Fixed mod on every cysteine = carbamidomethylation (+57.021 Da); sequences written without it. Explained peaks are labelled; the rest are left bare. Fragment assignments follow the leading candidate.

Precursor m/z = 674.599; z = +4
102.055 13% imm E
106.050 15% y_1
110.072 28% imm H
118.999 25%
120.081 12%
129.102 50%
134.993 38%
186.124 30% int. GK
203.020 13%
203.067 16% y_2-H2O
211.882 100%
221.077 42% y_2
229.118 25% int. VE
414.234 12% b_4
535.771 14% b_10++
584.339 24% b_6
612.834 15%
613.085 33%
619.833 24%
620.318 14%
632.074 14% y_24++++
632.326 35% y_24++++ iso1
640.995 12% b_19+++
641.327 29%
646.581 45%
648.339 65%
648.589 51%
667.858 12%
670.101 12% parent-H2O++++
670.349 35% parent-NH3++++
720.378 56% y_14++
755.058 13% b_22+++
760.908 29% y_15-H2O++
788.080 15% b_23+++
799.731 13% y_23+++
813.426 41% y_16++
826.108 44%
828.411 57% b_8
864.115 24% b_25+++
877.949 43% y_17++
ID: LGKDAVEDLESVGKGAVHDVKDVLDS
Posterior probability: 0.90
Not ruled out: n/a
PTMs: none
Elemental formula: C115H191N31O43
Monoisotopic mass: 2694.3712 Da
Source protein: Dermcidin (DCD, P81605)
Species: Homo sapiens
Residues the ladder does not order: L1-G2, A5-V6, E7-D8, S11-V12, G13-D19, V20-D22

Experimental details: Organism: Homo sapiens. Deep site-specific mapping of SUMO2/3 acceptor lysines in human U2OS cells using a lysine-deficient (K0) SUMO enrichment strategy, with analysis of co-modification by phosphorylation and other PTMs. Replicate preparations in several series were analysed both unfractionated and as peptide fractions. Recorded for this sample: strain: U2OS; material: cells; method: Q Exactive HF. Ions fragmented via HCD.